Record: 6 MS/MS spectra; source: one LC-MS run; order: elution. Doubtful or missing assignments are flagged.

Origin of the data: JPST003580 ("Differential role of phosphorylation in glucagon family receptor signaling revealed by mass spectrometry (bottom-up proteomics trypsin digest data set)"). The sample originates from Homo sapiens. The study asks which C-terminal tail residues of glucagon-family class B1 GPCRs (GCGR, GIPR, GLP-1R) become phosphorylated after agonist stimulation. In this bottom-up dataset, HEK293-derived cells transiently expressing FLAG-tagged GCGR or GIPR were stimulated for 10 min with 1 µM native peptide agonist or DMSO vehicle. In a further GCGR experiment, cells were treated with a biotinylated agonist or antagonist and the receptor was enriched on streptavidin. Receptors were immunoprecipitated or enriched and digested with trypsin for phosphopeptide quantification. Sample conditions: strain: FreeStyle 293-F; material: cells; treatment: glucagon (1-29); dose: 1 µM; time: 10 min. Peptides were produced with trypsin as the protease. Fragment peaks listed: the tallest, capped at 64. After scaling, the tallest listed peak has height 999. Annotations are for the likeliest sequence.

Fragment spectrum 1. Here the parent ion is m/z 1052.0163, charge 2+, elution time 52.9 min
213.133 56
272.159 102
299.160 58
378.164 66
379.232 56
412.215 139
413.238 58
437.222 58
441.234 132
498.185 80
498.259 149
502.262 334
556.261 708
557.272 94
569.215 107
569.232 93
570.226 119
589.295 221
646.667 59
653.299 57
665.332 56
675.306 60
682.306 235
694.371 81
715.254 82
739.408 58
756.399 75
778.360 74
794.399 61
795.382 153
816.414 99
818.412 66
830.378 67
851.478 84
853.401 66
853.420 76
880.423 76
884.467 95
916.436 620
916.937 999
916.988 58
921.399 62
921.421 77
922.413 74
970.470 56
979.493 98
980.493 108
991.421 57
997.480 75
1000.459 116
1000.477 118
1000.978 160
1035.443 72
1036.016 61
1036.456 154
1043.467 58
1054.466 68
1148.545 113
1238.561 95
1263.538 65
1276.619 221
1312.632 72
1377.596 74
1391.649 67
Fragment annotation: 916.937 -> y16²⁺ iso1; 556.261 -> PETLD internal; 916.436 -> y16²⁺; 502.262 -> y4; 589.295 -> y5; 1276.619 -> y11; 498.259 -> b4; 441.234 -> LPET internal; 980.493 -> y8 iso1; 272.159 -> b2; 816.414 -> y7; 979.493 -> y8; 694.371 -> b6-H2O; 1391.649 -> y12; 794.399 -> y14-H2O²⁺
First choice: [Carbamidomethyl]-TLPETLDPAEYNISPETR (confidence 40%)
Measured neutral mass: 2102.018 Da

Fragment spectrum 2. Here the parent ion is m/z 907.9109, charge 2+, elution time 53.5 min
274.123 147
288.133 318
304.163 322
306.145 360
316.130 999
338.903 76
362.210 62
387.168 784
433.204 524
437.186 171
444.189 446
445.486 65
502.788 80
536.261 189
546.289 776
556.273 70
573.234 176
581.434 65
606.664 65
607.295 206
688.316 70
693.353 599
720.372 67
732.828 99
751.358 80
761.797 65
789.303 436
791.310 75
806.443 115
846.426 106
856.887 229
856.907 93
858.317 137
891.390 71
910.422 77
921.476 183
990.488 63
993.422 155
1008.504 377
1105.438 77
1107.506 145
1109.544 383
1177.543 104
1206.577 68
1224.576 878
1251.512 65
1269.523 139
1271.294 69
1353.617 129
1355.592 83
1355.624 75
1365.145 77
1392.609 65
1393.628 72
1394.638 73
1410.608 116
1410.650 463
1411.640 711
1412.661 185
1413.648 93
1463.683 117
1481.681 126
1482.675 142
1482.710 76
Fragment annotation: 316.130 -> b2-H2O; 1224.576 -> y10; 387.168 -> b3-H2O; 546.289 -> y4; 693.353 -> y5; 433.204 -> y3; 1410.650 -> y12; 444.189 -> b4-H2O; 789.303 -> b7-H2O; 1109.544 -> y9; 1008.504 -> y8; 306.145 -> a2; 304.163 -> y2; 921.476 -> y7; 573.234 -> b5-H2O; 1482.675 -> y13 iso1; 1269.523 -> b11; 1353.617 -> y11; 1481.681 -> y13; 1463.683 -> y13-H2O; 806.443 -> y6; 732.828 -> y13-NH3²⁺; 1394.638 -> y12-NH3 iso1; 1393.628 -> y12-NH3; 1206.577 -> y10-H2O; 1251.512 -> b11-H2O; 1392.609 -> y12-H2O; 990.488 -> y8-H2O
First choice: E[Carbamidomethyl]FAGEDTSDLFLEER (confidence 30%); [Carbamidomethyl]-EFAGEDTSDLFLEER (confidence 20%)
Measured neutral mass: 1813.807 Da

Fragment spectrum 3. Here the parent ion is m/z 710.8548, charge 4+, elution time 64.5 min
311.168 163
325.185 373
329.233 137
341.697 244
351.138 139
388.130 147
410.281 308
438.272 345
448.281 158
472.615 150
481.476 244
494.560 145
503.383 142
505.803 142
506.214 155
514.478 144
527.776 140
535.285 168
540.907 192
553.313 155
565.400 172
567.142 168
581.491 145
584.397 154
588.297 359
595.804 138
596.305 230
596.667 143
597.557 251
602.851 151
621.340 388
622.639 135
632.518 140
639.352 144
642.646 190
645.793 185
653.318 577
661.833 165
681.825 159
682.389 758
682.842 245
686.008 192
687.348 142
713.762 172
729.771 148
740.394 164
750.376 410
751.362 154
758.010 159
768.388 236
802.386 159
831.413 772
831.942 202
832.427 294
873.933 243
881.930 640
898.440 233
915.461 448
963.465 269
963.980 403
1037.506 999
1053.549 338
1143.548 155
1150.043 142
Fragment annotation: 831.413 -> y14²⁺; 682.389 -> y6; 881.930 -> y15²⁺; 653.318 -> y11²⁺; 915.461 -> b8; 750.376 -> b7-H2O; 621.340 -> b6-H2O; 325.185 -> b3; 588.297 -> y15³⁺; 438.272 -> b4; 1053.549 -> y9; 963.465 -> y16²⁺; 341.697 -> y6²⁺; 768.388 -> b7; 898.440 -> b8-NH3; 642.646 -> y16³⁺; 535.285 -> b5-NH3; 740.394 -> a7; 448.281 -> y4; 751.362 -> b7-NH3; 639.352 -> b6; 595.804 -> y10²⁺
First choice: [Carbamidomethyl]-GPLINSEFYTGWLDHWGQPHSTIK (confidence 70%)
Measured neutral mass: 2839.390 Da

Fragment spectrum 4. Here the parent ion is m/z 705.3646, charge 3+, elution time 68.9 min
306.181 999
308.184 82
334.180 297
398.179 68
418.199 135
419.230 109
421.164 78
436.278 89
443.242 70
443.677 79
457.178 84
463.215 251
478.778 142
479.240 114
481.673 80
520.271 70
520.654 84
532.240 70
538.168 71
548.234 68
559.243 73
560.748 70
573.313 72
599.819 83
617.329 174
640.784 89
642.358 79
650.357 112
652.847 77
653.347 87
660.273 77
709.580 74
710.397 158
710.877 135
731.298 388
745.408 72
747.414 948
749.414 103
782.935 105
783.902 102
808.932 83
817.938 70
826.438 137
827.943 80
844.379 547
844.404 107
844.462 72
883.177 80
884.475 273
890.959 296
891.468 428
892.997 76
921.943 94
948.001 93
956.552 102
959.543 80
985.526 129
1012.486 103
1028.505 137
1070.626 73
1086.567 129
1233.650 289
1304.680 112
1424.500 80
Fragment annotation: 306.181 -> a2; 747.414 -> y6; 891.468 -> y15²⁺ iso1; 334.180 -> b2; 890.959 -> y15²⁺; 1233.650 -> y10; 884.475 -> y7; 463.215 -> b3; 617.329 -> y10²⁺; 1028.505 -> b8; 826.438 -> y14²⁺; 985.526 -> y8; 1086.567 -> y9; 650.357 -> y5; 1304.680 -> y11; 419.230 -> SFLA internal; 653.347 -> y11²⁺ iso1; 652.847 -> y11²⁺; 532.240 -> b4-H2O
First choice: [Carbamidomethyl]-YLESFLAFTTHPSQFLR (confidence 70%)
Measured neutral mass: 2113.072 Da

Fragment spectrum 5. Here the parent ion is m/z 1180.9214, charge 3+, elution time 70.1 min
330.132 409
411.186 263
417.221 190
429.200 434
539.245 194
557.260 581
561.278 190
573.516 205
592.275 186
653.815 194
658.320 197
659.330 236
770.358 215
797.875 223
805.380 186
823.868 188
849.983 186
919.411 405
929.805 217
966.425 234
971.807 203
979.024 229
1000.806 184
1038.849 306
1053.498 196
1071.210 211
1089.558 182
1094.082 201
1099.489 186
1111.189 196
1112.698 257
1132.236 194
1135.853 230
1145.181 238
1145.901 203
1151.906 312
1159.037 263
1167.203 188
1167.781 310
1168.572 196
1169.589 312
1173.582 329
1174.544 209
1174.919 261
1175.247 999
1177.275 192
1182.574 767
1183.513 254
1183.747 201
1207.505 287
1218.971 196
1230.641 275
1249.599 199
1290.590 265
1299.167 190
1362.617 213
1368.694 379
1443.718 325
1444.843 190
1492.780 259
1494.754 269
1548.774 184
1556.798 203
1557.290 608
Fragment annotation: nothing assigned
First choice: not identified
Measured neutral mass: 3539.742 Da

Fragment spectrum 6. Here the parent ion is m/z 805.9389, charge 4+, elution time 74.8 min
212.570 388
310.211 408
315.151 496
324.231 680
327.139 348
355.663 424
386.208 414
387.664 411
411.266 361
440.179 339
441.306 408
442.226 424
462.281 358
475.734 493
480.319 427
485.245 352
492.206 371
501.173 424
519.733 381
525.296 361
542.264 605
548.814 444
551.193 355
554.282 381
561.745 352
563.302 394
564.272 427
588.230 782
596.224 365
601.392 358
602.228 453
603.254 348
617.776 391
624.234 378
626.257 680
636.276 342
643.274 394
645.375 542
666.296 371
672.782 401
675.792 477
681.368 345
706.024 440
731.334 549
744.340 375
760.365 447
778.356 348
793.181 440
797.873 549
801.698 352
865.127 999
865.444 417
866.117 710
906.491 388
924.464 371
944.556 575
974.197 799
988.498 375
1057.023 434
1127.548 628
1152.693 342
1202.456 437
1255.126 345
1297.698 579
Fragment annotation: nothing assigned
First choice: no confident match
Measured neutral mass: 3219.726 Da